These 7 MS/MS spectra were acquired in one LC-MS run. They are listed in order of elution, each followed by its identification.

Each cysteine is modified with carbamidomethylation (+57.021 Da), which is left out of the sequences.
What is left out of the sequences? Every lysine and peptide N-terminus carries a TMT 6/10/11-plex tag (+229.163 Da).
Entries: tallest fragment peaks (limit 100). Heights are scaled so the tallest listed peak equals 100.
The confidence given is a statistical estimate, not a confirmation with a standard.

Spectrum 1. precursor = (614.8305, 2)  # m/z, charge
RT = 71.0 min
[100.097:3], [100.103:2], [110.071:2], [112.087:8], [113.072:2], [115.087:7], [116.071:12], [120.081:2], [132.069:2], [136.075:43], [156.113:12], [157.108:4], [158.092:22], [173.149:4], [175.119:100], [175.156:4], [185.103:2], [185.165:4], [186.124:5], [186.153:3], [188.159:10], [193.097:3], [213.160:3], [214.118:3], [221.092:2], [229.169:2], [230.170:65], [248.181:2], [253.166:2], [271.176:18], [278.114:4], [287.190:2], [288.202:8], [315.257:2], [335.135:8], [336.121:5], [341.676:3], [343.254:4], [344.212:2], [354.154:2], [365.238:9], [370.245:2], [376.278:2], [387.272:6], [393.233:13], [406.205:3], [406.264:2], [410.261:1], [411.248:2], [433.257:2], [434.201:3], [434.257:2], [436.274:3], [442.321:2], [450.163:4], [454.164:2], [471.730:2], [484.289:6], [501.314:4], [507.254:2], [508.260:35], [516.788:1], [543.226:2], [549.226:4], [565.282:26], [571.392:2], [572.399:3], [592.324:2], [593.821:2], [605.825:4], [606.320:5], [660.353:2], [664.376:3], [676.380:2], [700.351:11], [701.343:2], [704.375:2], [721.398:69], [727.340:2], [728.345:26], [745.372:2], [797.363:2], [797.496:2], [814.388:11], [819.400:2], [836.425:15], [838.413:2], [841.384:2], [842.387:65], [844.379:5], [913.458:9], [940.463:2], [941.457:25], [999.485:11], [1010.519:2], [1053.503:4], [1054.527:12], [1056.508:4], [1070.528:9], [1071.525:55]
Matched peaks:
175.119 y(1)+ +R
288.202 y(2)+ +L
387.272 y(3)+ +V
501.314 y(4)+ +N
664.376 y(5)+ +Y
721.398 y(6)+ +G
836.425 y(7)+ +D
393.233 b(1)+ +Y
508.260 b(2)+ +D
565.282 b(3)+ +G
728.345 b(4)+ +Y
842.387 b(5)+ +N
941.457 b(6)+ +V
157.108 y(1)-H2O+
158.092 y(1)-NH3+
271.176 y(2)-NH3+
370.245 y(3)-NH3+
484.289 y(4)-NH3+
704.375 y(6)-NH3+
819.400 y(7)-NH3+
365.238 a(1)+
700.351 a(4)+
814.388 a(5)+
913.458 a(6)+
605.825 parent-H2O++
606.320 parent-NH3++
185.165 int(VL-CO)
186.124 int(NV-CO)
193.097 int(GY-CO)
213.160 int(VL)
214.118 int(NV)
221.092 int(GY)
278.114 int(YN)
335.135 int(GYN)
336.121 int(DGY)
434.201 int(GYNV)
450.163 int(DGYN)
112.087 imm(R-NH3)
136.075 imm(Y)
230.170 whole tag
Assignment: YDGYNVLR
Match confidence: 99%
Competing matches: none found
PTMs: only the fixed ones
Formula: C53[13C]4H86N13[15N]O16
Precursor mass error: +1.1 ppm
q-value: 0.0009

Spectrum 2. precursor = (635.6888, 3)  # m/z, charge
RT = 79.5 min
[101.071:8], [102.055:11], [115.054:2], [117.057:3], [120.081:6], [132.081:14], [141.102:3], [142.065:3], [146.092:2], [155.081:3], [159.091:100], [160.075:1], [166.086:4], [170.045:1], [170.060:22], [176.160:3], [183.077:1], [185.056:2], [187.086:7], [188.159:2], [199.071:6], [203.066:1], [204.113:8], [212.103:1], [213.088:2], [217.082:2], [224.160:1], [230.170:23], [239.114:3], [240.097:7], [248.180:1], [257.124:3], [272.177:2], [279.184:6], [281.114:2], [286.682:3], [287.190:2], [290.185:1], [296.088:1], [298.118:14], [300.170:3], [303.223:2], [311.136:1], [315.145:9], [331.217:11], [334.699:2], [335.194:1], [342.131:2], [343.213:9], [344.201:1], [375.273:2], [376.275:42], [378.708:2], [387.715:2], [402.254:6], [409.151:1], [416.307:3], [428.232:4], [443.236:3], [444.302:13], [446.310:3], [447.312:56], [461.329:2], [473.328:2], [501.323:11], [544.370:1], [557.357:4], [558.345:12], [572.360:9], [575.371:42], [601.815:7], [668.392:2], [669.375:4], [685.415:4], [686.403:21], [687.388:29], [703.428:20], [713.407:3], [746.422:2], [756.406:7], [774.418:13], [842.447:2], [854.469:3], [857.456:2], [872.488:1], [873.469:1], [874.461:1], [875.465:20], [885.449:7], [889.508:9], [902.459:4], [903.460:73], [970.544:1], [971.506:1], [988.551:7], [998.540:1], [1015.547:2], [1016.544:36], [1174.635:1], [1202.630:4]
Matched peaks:
376.275 y(1)+ +K
447.312 y(2)+ +A
224.160 y(2)++
575.371 y(3)+ +Q
703.428 y(4)+ +Q
889.508 y(5)+ +W
331.217 b(1)+ +T
444.302 b(2)+ +I
572.360 b(3)+ +Q
687.388 b(4)+ +D
774.418 b(5)+ +S
903.460 b(6)+ +E
1016.544 b(7)+ +I
1202.630 b(8)+ +W
557.357 y(3)-H2O+
558.345 y(3)-NH3+
685.415 y(4)-H2O+
686.403 y(4)-NH3+
872.488 y(5)-NH3+
669.375 b(4)-H2O+
756.406 b(5)-H2O+
885.449 b(6)-H2O+
998.540 b(7)-H2O+
303.223 a(1)+
416.307 a(2)+
544.370 a(3)+
746.422 a(5)+
875.465 a(6)+
988.551 a(7)+
1174.635 a(8)+
185.056 int(DS-H2O)
199.071 int(SE-H2O)
203.066 int(DS)
217.082 int(SE)
257.124 int(QQ)
272.177 int(IW-CO)
300.170 int(IW)
315.145 int(WQ)
101.071 imm(Q)
102.055 imm(E)
159.091 imm(W)
230.170 whole tag
Assignment: TIQDSEIWQQAK
Match confidence: 99%
Competing matches: none found
PTMs: only the fixed ones
Formula: C79[13C]8H139N19[15N]2O26
Precursor mass error: +1.9 ppm
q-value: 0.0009

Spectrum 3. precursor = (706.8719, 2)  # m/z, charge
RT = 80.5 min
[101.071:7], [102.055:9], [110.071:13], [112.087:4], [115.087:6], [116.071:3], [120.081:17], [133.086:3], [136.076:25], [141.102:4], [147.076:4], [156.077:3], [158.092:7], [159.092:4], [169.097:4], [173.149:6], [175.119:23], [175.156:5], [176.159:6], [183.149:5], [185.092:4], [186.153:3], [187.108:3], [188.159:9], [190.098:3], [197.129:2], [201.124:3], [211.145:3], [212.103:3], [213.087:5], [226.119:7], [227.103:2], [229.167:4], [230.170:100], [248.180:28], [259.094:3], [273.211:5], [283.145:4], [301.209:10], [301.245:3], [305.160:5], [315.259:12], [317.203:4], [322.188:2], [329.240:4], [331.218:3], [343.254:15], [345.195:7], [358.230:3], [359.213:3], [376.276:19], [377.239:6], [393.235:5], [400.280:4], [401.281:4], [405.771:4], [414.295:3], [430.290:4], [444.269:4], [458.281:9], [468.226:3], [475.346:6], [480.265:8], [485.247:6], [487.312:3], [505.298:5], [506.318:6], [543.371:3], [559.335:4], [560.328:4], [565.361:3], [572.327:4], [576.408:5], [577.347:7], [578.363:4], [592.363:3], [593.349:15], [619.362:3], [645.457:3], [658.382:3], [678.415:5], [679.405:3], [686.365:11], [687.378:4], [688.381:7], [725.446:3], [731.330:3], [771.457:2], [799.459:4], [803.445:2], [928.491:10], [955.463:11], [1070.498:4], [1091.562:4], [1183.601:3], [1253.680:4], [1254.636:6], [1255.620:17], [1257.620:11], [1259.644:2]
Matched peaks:
175.119 y(1)+ +R
322.188 y(2)+ +F
485.247 y(3)+ +Y
955.463 y(7)+
1070.498 y(8)+ +D
343.254 b(1)+ +I
458.281 b(2)+ +D
572.327 b(3)+ +N
686.365 b(4)+ +N
799.459 b(5)+ +L
928.491 b(6)+ +E
1091.562 b(7)+ +Y
158.092 y(1)-NH3+
305.160 y(2)-NH3+
468.226 y(3)-NH3+
315.259 a(1)+
430.290 a(2)+
771.457 a(5)+
102.055 imm(E)
112.087 imm(R-NH3)
120.081 imm(F)
136.076 imm(Y)
230.170 whole tag
Assignment: IDNNLEYFR
Match confidence: 99%
Competing matches: none found
PTMs: only the fixed ones
Formula: C61[13C]4H98N15[15N]O19
Precursor mass error: -0.4 ppm
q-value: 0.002

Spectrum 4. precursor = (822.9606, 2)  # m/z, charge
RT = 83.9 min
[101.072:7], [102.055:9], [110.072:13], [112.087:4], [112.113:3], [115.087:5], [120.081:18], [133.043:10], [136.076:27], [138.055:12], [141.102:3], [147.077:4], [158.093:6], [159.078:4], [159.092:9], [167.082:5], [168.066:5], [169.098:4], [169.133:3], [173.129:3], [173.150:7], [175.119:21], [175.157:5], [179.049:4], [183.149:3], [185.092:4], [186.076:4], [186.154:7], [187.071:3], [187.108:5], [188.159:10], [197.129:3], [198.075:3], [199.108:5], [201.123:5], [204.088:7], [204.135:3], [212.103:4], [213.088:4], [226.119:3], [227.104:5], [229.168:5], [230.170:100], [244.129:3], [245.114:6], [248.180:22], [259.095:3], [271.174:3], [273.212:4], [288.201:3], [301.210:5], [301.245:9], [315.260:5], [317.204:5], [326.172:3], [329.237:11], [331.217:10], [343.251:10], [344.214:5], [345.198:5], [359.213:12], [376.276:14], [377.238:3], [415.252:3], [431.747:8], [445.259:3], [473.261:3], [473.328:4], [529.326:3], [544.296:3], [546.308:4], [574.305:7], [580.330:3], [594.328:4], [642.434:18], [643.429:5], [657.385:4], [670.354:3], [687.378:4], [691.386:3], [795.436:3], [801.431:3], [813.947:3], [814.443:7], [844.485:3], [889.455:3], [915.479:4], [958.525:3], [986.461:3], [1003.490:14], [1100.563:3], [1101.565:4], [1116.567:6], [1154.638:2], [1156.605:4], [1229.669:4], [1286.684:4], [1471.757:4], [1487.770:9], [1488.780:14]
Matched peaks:
175.119 y(1)+ +R
288.201 y(2)+ +I
642.434 y(5)+ +LLQ
844.485 y(7)+ +SD
958.525 y(8)+ +N
1286.684 y(11)+ +NTL
359.213 b(1)+ +E
473.261 b(2)+ +N
574.305 b(3)+ +T
687.378 b(4)+ +L
801.431 b(5)+ +N
1003.490 b(7)+ +SD
1116.567 b(8)+ +L
1229.669 b(9)+ +L
158.093 y(1)-NH3+
271.174 y(2)-NH3+
1154.638 y(10)-H2O+
670.354 b(4)-NH3+
986.461 b(7)-NH3+
331.217 a(1)+
445.259 a(2)+
546.308 a(3)+
813.947 parent-H2O++
814.443 parent-NH3++
101.072 imm(Q)
102.055 imm(E)
112.087 imm(R-NH3)
230.170 whole tag
Assignment: ENTLNSDLLQIR
Match confidence: 99%
Competing matches: none found
PTMs: only the fixed ones
Formula: C67[13C]4H122N19[15N]O24
Precursor mass error: +1.3 ppm
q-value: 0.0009

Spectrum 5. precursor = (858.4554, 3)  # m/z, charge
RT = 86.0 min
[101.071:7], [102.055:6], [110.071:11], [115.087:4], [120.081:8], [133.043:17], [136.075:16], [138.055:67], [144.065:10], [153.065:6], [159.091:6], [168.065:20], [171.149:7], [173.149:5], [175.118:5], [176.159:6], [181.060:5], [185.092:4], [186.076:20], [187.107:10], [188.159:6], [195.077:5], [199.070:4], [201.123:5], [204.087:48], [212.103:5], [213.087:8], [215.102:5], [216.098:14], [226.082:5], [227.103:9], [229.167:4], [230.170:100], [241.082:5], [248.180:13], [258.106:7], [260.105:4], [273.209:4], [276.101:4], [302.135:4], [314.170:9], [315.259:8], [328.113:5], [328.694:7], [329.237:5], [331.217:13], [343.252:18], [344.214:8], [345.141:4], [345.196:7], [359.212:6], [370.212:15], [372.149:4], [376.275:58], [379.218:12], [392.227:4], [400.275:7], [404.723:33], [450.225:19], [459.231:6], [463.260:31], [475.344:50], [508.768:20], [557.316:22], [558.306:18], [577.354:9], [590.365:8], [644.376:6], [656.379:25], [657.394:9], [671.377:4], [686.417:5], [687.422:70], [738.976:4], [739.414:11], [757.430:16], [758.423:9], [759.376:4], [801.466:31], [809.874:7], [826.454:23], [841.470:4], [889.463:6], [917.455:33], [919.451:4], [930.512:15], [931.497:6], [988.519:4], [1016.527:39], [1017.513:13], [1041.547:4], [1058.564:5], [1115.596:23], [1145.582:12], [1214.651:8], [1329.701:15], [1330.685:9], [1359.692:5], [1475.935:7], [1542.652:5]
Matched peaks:
376.275 y(1)+ +K
475.344 y(2)+ +V
590.365 y(3)+ +D
687.422 y(4)+ +P
344.214 y(4)++
801.466 y(5)+ +N
930.512 y(6)+ +E
1058.564 y(7)+ +Q
1359.692 y(10)+ +DVS
331.217 b(1)+ +T
557.316 b(3)+ +PE
656.379 b(4)+ +V
757.430 b(5)+ +T
917.455 b(6)+ +C
1016.527 b(7)+ +V
1115.596 b(8)+ +V
1214.651 b(9)+ +V
1329.701 b(10)+ +D
392.227 y(5)-H2O++
1041.547 y(7)-NH3+
739.414 b(5)-H2O+
400.275 a(2)+
889.463 a(6)+
302.135 int(DVS)
314.170 int(VVD)
345.141 int(SQE)
372.149 int(QEN)
101.071 imm(Q)
102.055 imm(E)
133.043 imm(C(cam))
230.170 whole tag
Assignment: TPEVTCVVVDVSQENPDVK
Match confidence: 99%
Competing matches: none found
PTMs: only the fixed ones
Formula: C105[13C]8H187N25[15N]2O38S
Precursor mass error: -0.6 ppm
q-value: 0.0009

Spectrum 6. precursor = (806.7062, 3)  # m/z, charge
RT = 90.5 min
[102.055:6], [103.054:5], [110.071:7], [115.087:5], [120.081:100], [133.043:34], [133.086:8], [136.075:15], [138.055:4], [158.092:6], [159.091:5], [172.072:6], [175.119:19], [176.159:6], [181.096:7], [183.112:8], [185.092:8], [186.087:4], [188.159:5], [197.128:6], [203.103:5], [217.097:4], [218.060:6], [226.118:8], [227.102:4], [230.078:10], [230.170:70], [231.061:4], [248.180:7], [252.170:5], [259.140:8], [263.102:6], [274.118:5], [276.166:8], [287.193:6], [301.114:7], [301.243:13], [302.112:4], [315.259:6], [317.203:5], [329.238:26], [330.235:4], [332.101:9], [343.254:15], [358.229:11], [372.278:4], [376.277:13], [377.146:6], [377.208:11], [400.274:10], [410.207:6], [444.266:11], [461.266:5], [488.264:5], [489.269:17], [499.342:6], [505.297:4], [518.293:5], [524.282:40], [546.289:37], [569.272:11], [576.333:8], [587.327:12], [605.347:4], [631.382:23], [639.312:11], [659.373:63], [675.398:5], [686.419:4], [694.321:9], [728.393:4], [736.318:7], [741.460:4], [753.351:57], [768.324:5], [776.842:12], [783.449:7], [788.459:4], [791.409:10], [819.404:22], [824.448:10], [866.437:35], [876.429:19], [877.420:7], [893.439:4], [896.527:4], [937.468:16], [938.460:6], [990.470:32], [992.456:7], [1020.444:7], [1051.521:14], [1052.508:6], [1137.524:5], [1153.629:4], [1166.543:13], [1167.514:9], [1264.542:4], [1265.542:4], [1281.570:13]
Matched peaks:
175.119 y(1)+ +R
276.166 y(2)+ +T
524.282 y(4)+ +FT
639.312 y(5)+ +D
753.351 y(6)+ +N
866.437 y(7)+ +I
937.468 y(8)+ +A
1051.521 y(9)+ +N
1166.543 y(10)+ +D
1281.570 y(11)+ +D
329.238 b(1)+ +V
489.269 b(2)+ +C
546.289 b(3)+ +G
659.373 b(4)+ +L
819.404 b(5)+ +C
876.429 b(6)+ +G
990.470 b(7)+ +N
158.092 y(1)-NH3+
259.140 y(2)-NH3+
1264.542 y(11)-NH3+
301.243 a(1)+
518.293 a(3)+
631.382 a(4)+
791.409 a(5)+
172.072 int(GN)
185.092 int(TT-H2O)
186.087 int(NA)
203.103 int(TT)
218.060 int(CG)
230.078 int(DN)
231.061 int(DD)
263.102 int(FD)
301.114 int(DNA)
332.101 int(CGN)
377.146 int(NFD)
120.081 imm(F)
133.043 imm(C(cam))
230.170 whole tag
1265.542 y(11)-NH3+ iso1
Assignment: VCGLCGNFDDNAINDFTTR
Match confidence: 99%
Competing matches: none found
PTMs: only the fixed ones
Formula: C98[13C]4H157N28[15N]O35S2
Precursor mass error: +1.0 ppm
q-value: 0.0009

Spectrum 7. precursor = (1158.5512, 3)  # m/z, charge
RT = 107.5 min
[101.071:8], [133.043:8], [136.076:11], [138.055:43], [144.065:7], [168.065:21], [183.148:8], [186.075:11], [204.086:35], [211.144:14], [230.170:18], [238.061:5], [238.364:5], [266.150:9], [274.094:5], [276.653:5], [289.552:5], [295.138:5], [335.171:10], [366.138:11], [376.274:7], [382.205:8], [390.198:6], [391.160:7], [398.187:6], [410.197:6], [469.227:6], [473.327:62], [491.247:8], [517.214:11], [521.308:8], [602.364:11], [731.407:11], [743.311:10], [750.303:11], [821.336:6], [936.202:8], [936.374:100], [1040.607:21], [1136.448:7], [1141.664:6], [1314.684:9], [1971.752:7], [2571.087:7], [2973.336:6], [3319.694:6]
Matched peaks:
376.274 y(1)+ +K
473.327 y(2)+ +P
602.364 y(3)+ +E
731.407 y(4)+ +E
1040.607 y(7)+ +PLV
1141.664 y(8)+ +T
390.198 b(1)+ +C
750.303 b(4)+ +CAE
821.336 b(5)+ +A
936.374 b(6)+ +D
183.148 int(PL-CO)
211.144 int(PL)
266.150 int(PPA)
391.160 int(FDQ)
101.071 imm(Q)
133.043 imm(C(cam))
136.076 imm(Y)
230.170 whole tag
Assignment: CCAEADPPACYATVFDQFTPLVEEPK
Match confidence: 90%
Competing matches: none found
PTMs: only the fixed ones
Formula: C148[13C]8H235N33[15N]2O48S3
Precursor mass error: -2.2 ppm
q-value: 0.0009

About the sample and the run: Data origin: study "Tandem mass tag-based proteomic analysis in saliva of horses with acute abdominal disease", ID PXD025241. Species of origin: Equus caballus. Cleaved with trypsin. Instrument of acquisition: Q Exactive Plus.